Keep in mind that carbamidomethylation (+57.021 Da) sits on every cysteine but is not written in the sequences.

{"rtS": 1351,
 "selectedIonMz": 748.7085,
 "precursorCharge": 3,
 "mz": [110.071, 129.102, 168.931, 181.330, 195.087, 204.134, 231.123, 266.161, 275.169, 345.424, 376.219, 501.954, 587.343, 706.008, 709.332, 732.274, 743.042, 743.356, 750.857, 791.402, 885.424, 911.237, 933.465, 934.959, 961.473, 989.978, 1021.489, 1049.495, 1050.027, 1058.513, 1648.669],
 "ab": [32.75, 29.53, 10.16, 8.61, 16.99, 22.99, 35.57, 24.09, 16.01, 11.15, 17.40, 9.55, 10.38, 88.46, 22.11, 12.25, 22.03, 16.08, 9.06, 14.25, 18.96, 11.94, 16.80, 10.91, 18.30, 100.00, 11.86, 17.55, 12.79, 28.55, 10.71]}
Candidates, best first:
1. KHGGPADEERHVGDLGNVTAGK - strong, 90%
Modified residues: none; Molecular formula: C93H150N32O33; Monoisotopic mass: 2243.1043 Da; Error: -0.3 ppm; Intensity explained: 72%; Protein match: Superoxide dismutase [Cu-Zn] (Sod1, P08228); Location: 71-92; Order not shown by the fragments: G4-D7, E8-D14, L15-N17
Labelled peaks: y(2) = 204.134; y(3) = 275.169; y(4) = 376.219; y(15)(2+) = 791.402; y(19)(2+) = 961.473; y(20)(2+) = 989.978; y(21)(2+) = 1058.513; y(21)(3+) = 706.008; b(2) = 266.161; b(14)(2+) = 743.356; b(17)(2+) = 885.424; b(18)(2+) = 934.959; b(21)(2+) = 1049.495; y(1)-H2O = 129.102; p-NH3(3+) = 743.042; internal-HG = 195.087; imm. H = 110.071

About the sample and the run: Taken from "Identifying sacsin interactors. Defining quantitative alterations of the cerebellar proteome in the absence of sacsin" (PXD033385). Organisms in this study: Homo sapiens and Mus musculus. Sample conditions: strain: C57BL/6; material: cerebellum; genotype: Sacs knockout; extract: whole tissue lysate (8 M urea); method: Orbitrap Exploris 480. Enzyme: trypsin. The fragmentation method was HCD.